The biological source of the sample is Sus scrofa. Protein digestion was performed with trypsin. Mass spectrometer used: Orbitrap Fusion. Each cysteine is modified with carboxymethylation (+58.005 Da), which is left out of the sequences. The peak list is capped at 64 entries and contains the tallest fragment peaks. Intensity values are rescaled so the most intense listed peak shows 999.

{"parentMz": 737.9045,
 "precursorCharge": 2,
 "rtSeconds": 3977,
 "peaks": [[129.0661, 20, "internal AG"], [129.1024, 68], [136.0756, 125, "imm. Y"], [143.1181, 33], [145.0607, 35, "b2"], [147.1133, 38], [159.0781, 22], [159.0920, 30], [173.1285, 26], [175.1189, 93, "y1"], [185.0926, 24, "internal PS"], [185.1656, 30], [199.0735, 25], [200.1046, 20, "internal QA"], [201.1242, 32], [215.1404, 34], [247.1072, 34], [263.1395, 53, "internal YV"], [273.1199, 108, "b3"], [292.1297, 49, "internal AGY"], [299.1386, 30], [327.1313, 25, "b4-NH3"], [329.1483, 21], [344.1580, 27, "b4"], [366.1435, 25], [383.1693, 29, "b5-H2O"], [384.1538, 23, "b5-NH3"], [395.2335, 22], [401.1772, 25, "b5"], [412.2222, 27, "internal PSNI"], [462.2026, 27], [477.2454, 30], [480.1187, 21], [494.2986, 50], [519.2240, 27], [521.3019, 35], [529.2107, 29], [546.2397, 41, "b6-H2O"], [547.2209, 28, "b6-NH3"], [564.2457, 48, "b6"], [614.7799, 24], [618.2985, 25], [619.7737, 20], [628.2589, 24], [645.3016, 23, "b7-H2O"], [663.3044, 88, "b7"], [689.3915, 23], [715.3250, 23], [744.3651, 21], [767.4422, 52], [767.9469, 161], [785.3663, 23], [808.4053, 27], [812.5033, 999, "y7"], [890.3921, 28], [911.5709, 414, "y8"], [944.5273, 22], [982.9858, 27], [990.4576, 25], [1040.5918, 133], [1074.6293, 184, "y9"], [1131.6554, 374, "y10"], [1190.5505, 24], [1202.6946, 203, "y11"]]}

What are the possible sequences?
SGQAGYVPSNILIR
Estimated probability: 99%